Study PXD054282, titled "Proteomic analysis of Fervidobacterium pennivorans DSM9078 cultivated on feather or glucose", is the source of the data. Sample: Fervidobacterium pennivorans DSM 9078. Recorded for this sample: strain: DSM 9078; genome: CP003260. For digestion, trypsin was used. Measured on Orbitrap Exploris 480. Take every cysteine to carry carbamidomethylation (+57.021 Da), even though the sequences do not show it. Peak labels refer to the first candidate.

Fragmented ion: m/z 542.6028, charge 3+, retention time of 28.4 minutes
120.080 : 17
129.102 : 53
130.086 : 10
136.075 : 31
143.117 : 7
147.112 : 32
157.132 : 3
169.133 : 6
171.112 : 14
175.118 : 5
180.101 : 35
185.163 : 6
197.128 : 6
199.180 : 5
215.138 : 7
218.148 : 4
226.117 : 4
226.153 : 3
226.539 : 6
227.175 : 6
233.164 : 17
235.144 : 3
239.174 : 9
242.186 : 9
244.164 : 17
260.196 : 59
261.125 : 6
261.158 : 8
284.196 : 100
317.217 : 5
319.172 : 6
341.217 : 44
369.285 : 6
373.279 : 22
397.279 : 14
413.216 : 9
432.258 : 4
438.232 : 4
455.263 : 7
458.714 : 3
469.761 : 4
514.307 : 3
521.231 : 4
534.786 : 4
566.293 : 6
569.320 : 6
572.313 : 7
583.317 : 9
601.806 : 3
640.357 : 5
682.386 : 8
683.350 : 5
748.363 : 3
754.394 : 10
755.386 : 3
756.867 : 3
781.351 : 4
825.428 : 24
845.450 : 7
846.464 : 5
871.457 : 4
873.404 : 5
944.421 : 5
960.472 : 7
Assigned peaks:
mz,ion
147.112,y1 +K
244.164,y2 +P
341.217,y3 +P
171.112,y3++
455.263,y4 +N
583.317,y5 +Q
682.386,y6 +V
845.450,y7 +Y
960.472,y8 +D
601.806,y10++ +NK
683.350,y11++ +Y
756.867,y12++ +M(+15.99)
261.125,b2 +LM(+15.99)
781.351,b6
944.421,b7 +Y
129.102,y1-H2O
130.086,y1-NH3
226.153,y2-H2O
438.232,y4-NH3
566.293,y5-NH3
197.128,b2-CH4SO
521.231,int(YNKD)
136.075,imm Y
Proposed peptide: LM(+15.99)YNKDYVQNPPK
Match confidence: very strong, 99%
Mods: oxidation on M2
Monoisotopic mass: 1624.7919 Da
Matched intensity: 38%
Bond coverage: 11 of 12
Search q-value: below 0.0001
Species: Fervidobacterium pennivorans
Measured neutral mass: 1624.787 Da
Peptide ends: one end was not made by the enzyme
Order taken from the database: N4-K5